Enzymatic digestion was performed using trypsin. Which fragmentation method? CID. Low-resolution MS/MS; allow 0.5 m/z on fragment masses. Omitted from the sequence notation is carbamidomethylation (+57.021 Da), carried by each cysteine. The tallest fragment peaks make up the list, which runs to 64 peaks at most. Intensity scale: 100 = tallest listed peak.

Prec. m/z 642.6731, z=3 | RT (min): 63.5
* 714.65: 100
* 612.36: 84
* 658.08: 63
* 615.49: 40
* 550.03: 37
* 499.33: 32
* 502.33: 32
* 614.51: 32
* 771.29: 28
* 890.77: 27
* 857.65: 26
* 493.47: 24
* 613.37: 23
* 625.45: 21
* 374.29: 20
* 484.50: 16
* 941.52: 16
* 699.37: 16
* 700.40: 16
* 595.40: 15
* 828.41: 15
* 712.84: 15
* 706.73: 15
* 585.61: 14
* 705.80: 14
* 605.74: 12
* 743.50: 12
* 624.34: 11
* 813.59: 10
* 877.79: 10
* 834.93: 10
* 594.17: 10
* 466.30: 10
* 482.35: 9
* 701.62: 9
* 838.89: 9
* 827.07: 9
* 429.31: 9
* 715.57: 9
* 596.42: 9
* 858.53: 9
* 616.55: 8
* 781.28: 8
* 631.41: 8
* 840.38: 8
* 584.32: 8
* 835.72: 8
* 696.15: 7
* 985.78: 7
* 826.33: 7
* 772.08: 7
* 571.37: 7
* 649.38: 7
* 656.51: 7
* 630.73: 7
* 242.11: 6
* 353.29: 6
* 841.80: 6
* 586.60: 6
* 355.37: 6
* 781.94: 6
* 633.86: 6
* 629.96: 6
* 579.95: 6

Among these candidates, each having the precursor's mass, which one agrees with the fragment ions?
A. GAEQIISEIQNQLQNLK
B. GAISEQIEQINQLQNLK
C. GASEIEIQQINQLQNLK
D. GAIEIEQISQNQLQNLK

Option A.

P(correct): 99%
Interpreted peaks: 714.65 y12++, 612.36 b6, 658.08 y11++, 615.49 y5, 550.03 y9++, 499.33 b5, 502.33 y4, 614.51 y10++, 771.29 y13++, 890.77 b16++ or y15-H2O++, 857.65 y7, 493.47 y8++, 613.37 b6 iso1, 374.29 y3, 941.52 b9, 699.37 b7, 828.41 b8, 712.84 b13++, 743.50 y6, 834.93 y14++, 429.31 y7++, 858.53 y7 iso1, 616.55 y5 iso1, 656.51 b12++